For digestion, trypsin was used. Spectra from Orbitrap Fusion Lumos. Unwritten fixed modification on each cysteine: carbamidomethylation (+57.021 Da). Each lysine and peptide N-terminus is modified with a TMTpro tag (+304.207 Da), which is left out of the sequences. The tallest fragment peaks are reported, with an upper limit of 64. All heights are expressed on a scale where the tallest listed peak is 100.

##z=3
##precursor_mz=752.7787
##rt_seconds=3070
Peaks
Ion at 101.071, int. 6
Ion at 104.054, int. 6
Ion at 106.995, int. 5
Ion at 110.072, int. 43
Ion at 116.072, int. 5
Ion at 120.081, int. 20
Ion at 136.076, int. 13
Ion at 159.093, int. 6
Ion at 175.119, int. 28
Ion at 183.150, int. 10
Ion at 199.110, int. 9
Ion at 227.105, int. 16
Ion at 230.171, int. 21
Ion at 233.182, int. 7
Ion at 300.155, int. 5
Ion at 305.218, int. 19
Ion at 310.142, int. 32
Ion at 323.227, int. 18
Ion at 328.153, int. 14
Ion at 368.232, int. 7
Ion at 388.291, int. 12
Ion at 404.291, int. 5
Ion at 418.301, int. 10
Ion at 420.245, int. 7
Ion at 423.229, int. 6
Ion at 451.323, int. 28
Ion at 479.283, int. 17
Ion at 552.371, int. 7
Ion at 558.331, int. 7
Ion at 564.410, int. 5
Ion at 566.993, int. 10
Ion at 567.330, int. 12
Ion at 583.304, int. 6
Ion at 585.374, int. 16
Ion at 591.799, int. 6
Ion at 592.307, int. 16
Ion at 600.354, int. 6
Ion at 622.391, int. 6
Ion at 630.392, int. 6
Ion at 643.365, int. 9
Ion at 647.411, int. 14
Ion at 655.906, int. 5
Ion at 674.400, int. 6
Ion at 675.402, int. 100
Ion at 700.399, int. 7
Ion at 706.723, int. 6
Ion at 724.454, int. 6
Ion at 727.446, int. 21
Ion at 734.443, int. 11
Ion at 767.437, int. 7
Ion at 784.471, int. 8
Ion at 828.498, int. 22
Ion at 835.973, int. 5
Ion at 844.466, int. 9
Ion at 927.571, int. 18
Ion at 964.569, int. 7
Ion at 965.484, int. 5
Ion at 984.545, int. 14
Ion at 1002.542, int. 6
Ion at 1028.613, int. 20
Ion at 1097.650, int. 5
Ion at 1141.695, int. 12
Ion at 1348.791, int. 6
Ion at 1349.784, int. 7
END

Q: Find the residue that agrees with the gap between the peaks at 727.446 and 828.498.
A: The match is threonine (T): gap 101.052, residue mass 101.048.

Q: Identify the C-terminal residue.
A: R, arginine.

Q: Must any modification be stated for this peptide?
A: No modification to report.

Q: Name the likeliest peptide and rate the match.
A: SSPVPETILTVTPAATVLR
Assignment confidence: 0.99
Other possibilities: nothing close

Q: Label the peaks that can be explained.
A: {"175.119": "y1", "630.392": "y6", "727.446": "y7", "828.498": "y8", "927.571": "y9", "1028.613": "y10", "1141.695": "y11", "479.283": "b2", "675.402": "b4", "1002.542": "b7", "558.331": "b3-H2O", "984.545": "b7-H2O", "647.411": "a4", "310.142": "internal-PET-H2O", "328.153": "internal-PET", "305.218": "whole tag"}

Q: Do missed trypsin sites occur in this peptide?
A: No missed sites.

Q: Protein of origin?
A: Protein ELFN1 (Elfn1, Q8C8T7), residues 674 to 692.